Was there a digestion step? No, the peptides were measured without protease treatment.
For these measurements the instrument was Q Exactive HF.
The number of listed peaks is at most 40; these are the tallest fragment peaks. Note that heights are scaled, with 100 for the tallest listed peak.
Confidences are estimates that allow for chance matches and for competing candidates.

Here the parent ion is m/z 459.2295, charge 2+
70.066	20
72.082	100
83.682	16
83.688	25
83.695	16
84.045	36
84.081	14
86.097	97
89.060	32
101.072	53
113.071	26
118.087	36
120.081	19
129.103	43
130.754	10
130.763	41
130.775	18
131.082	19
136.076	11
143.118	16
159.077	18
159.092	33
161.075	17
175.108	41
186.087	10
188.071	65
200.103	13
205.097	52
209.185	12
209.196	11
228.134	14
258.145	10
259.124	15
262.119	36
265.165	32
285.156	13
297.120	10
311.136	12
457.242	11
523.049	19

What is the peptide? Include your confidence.
SAVQAQAGW
Assignment confidence: 99%

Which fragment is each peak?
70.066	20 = ?
72.082	100 = imm. V
83.682	16 = ?
83.688	25 = ?
83.695	16 = ?
84.045	36 = imm. Q-17
84.081	14 = ?
86.097	97 = ?
89.060	32 = ?
101.072	53 = imm. Q
113.071	26 = ?
118.087	36 = ?
120.081	19 = ?
129.103	43 = ?
130.754	10 = ?
130.763	41 = ?
130.775	18 = ?
131.082	19 = a2
136.076	11 = ?
143.118	16 = ?
159.077	18 = b2
159.092	33 = imm. W
161.075	17 = ?
175.108	41 = ?
186.087	10 = ?
188.071	65 = ?
200.103	13 = ?
205.097	52 = y1
209.185	12 = ?
209.196	11 = ?
228.134	14 = ?
258.145	10 = b3
259.124	15 = ?
262.119	36 = y2
265.165	32 = ?
285.156	13 = ?
297.120	10 = ?
311.136	12 = ?
457.242	11 = b5
523.049	19 = ?

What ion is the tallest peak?
Assignment for m/z 72.082: imm. V, i.e. the immonium ion of valine.

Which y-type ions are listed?
y1 and y2.